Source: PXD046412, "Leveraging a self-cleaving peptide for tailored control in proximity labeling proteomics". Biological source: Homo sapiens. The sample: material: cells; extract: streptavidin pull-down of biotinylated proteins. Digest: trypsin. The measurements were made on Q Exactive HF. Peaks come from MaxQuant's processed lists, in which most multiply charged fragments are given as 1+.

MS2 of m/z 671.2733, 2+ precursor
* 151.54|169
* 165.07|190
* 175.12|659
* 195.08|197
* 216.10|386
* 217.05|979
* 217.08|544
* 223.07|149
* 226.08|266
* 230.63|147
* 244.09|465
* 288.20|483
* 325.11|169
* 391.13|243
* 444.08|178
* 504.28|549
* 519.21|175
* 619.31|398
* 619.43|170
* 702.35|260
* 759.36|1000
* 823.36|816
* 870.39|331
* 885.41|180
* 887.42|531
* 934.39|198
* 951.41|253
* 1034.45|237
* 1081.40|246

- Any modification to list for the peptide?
  Yes, modified as follows: oxidation on M3 and oxidation on M6.

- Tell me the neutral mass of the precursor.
  The expression (m/z − 1.00728) × 2 evaluates to 1340.532 Da.

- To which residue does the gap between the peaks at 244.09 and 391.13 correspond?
  A gap of 147.04 fits methionine (M) with oxidation, residue mass 147.04.

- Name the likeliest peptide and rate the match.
    NEM[Oxidation]QGM[Oxidation]DSELR (0.99)

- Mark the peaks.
  175.12 → y1+
216.10 → a2+
226.08 → b2-H2O+
244.09 → b2+
288.20 → y2+
391.13 → b3+
504.28 → y4+
619.31 → y5+
702.35 → y6-CH4SO+
759.36 → y7-CH4SO+
823.36 → y7+
887.42 → y8-CH4SO+
934.39 → y8-NH3+